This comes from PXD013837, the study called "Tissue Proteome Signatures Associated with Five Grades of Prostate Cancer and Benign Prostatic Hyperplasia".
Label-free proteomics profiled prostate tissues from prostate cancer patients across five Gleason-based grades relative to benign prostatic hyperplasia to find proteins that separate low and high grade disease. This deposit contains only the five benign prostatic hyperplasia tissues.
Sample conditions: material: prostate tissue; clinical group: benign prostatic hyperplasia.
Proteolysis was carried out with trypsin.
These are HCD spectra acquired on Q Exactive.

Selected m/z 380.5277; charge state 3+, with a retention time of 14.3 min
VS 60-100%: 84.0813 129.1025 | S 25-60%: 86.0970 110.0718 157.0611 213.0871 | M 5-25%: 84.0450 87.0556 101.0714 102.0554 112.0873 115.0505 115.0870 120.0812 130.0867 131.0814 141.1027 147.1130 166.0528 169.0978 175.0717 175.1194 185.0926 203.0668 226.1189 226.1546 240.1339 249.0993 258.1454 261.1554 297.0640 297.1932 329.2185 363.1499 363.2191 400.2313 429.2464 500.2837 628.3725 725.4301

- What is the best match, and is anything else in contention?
  1. SDPDPKAPANK, firm

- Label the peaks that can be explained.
  147.1130: y1 | 261.1554: y2 | 131.0814: y2²⁺ | 429.2464: y4 | 500.2837: y5 | 628.3725: y6 | 725.4301: y7 | 363.2191: y7²⁺ | 203.0668: b2 | 129.1025: y1-H2O | 130.0867: y1-NH3 | 175.0717: a2 | 240.1339: int. APA | 297.1932: int. PKA | 84.0813: imm K-NH3 | 87.0556: imm N

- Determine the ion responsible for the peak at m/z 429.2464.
  That's y4 at m/z 429.2464, in other words the last 4 residues (PANK), charge 1+.

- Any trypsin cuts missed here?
  Yes, 1: after K6.

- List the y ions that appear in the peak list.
  y1, y2, y4, y5, y6 and y7.